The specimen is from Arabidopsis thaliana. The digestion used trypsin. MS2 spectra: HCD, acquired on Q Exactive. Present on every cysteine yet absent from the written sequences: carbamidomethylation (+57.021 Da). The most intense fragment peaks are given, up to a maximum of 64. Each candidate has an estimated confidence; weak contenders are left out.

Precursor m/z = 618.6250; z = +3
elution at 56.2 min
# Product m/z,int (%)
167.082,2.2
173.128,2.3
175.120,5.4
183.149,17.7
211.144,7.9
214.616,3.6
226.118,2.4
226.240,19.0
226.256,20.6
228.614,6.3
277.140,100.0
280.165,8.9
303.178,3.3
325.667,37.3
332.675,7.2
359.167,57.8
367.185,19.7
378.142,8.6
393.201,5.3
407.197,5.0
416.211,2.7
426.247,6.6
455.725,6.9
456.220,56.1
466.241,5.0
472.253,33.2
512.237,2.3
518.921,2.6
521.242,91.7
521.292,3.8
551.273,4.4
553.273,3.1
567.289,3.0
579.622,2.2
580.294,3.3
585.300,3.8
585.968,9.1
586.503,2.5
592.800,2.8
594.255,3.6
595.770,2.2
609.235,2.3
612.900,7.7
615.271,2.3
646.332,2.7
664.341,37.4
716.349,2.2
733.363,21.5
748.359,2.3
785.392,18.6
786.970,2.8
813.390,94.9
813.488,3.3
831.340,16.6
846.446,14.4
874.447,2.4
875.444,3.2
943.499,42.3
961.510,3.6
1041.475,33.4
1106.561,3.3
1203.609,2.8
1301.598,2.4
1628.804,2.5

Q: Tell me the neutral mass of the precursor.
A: Take the m/z, subtract 1.00728, multiply what remains by 3, and you get 1852.853 Da.

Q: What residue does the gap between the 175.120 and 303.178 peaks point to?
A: Between the peaks lies a gap of 128.058, matching glutamine (Q), for which the residue mass is 128.059.

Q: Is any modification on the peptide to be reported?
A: Yes. Present: phosphorylation on S10.

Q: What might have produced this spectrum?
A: RSDPPPYPIS(ph)PTYQR
Match probability: 0.99

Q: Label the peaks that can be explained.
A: [(277.140, "b5++"), (813.390, "b7+"), (521.242, "y8++"), (359.167, "b3+"), (456.220, "b4+"), (943.499, "y8-H3PO4+"), (664.341, "y5+"), (325.667, "b6++"), (1041.475, "y8+"), (472.253, "y8-H3PO4++"), (733.363, "y6-H3PO4+"), (367.185, "y6-H3PO4++"), (785.392, "a7+"), (183.149, "int PI-CO"), (831.340, "y6+"), (846.446, "y7-H3PO4+"), (585.968, "precursor-H3PO4+++"), (378.142, "int PIS(ph)"), (211.144, "int PI"), (332.675, "y5++"), (455.725, "b8++"), (228.614, "b4++"), (175.120, "y1+"), (466.241, "y3+"), (407.197, "b7++"), (594.255, "y9-NH3++"), (303.178, "y2+"), (1106.561, "y9-H3PO4+"), (553.273, "b5+"), (567.289, "y4+"), (1203.609, "y10-H3PO4+"), (646.332, "y5-H2O+"), (1301.598, "y10+"), (748.359, "y12++"), (512.237, "y8-H2O++"), (595.770, "b10++")]